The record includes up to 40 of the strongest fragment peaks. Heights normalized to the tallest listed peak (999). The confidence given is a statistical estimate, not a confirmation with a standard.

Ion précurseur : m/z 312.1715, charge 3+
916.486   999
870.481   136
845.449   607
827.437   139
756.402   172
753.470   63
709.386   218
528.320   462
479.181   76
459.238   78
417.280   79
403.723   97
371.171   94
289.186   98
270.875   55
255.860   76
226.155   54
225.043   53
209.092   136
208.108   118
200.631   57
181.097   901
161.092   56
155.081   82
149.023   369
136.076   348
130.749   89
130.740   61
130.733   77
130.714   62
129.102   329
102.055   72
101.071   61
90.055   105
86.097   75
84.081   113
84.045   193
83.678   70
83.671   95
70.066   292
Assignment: QPYEKKAA - 0.99
Mass error: +0.7 ppm | Share of listed intensity explained: 42% | Bonds covered: 6 of 7 | From protein: High mobility group protein B1 (HMGB1, P09429) | Organism: Homo sapiens | Measured neutral mass: 933.493 Da | Stretches of unproven order: Y3-E4
What each peak is: imm P at 70.066; imm E-H2O at 84.045; imm K-NH3 at 84.081; y1 at 90.055; a1 at 101.071; imm E at 102.055; imm Y at 136.076; y2 at 161.092; y4-NH3++ at 200.631; b2-H2O at 208.108; b2-NH3 at 209.092; y3 at 289.186; b3-H2O at 371.171; y7++ at 403.723; y4 at 417.280; y6 at 709.386; b6-H2O at 756.402; b7-H2O at 827.437; b7 at 845.449

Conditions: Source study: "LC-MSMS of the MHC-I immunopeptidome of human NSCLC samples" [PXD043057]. The material is from Homo sapiens. The sample: material: lung tumor tissue; clinical group: non-small cell lung carcinoma; extract: MHC class I immunoprecipitation (W6/32), eluted peptides. No protease digestion was performed before the peptides were measured. Instrument | orbitrap.